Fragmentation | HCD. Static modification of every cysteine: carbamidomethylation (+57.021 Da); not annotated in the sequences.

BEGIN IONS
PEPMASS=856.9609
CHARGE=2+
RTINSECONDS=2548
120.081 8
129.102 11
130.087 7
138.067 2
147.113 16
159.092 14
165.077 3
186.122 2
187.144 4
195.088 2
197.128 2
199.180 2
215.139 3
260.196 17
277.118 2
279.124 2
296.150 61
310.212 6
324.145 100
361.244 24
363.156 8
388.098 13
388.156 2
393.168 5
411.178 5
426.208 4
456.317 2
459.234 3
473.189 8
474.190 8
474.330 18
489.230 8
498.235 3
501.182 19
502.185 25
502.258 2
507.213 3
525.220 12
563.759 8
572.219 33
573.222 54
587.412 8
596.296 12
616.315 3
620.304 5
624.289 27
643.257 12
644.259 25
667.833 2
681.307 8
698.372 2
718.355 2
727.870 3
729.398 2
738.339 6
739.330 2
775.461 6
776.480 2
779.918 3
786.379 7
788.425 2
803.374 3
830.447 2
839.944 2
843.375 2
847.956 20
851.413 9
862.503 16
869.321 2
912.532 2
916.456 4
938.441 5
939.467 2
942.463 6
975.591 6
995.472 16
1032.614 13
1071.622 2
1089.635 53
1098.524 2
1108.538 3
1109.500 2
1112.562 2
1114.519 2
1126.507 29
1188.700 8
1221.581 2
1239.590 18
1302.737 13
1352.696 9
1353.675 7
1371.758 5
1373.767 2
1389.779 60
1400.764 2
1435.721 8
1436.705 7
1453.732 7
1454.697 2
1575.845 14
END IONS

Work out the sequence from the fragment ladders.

A precursor at m/z 856.9609 with charge 2+ means a neutral mass of 1711.907 Da.

y ladder (C-terminus first), start = water + proton (19.018):
y1 147.113: +128.095 = K
y2 260.196: +113.083 = L/I
y3 361.244: +101.048 = T
y4 474.330: +113.086 = L/I
y5 587.412: +113.082 = L/I
y7 775.461: +188.049 = a gap that could be G + M
y8 862.503: +87.042 = S
y9 975.591: +113.088 = L/I
y10 1032.614: +57.023 = G
y11 1089.635: +57.021 = G
y12 1188.700: +99.065 = V
y13 1302.737: +114.037 = N
y14 1389.779: +87.042 = S
y15 1575.845: +186.066 = W
Delta (MH+ - last y): 137.07 = H

b ions read from the N-terminal end; the starting point is a proton (1.007):
b2 324.145: +323.138 = a gap that could be H + W
b3 411.178: +87.033 = S
b4 525.220: +114.042 = N
b5 624.289: +99.069 = V
b6 681.307: +57.018 = G
b7 738.339: +57.032 = G
b8 851.413: +113.074 = L/I
b9 938.441: +87.028 = S
b10 995.472: +57.031 = G
b11 1126.507: +131.035 = M
b12 1239.590: +113.083 = L/I
b14 1453.732: +214.142 = a gap that could be L/I + T
Delta mass, final b ion to full peptide (MH+ minus water): 241.17 = a gap that could be K + L/I

Sequence matched: HWSNVGGLSGMILTLK (theoretical mass 1711.908 Da). Caveat: nothing in these steps tells L from I.

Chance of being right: 99%
Ion assignments:
- y1-H2O, 129.102
- y1-NH3, 130.087
- y1, 147.113
- Imm-W, 159.092
- internal LT-CO, 187.144
- internal LT-H2O, 197.128
- internal LT, 215.139
- y2, 260.196
- a2, 296.150
- b2, 324.145
- y3, 361.244
- b3-H2O, 393.168
- b3, 411.178
- b8++, 426.208
- y4-H2O, 456.317
- y4, 474.330
- b10-H2O++, 489.230
- b10++, 498.235
- b4-H2O, 507.213
- b4, 525.220
- b11++, 563.759
- y5, 587.412
- a5, 596.296
- b12++, 620.304
- b5, 624.289
- b13-H2O++, 667.833
- b6, 681.307
- b14-H2O++, 718.355
- b7, 738.339
- y7, 775.461
- y15-NH3++, 779.918
- y15++, 788.425
- parent-H2O++, 847.956
- b8, 851.413
- y8, 862.503
- b9, 938.441
- y9, 975.591
- b10, 995.472
- y10, 1032.614
- y11-H2O, 1071.622
- y11, 1089.635
- b11-NH3, 1109.500
- b11, 1126.507
- y12, 1188.700
- b12-H2O, 1221.581
- b12, 1239.590
- y13, 1302.737
- b13, 1352.696
- y14-H2O, 1371.758
- y14, 1389.779
- b14-H2O, 1435.721
- b14-NH3, 1436.705
- b14, 1453.732
- y15, 1575.845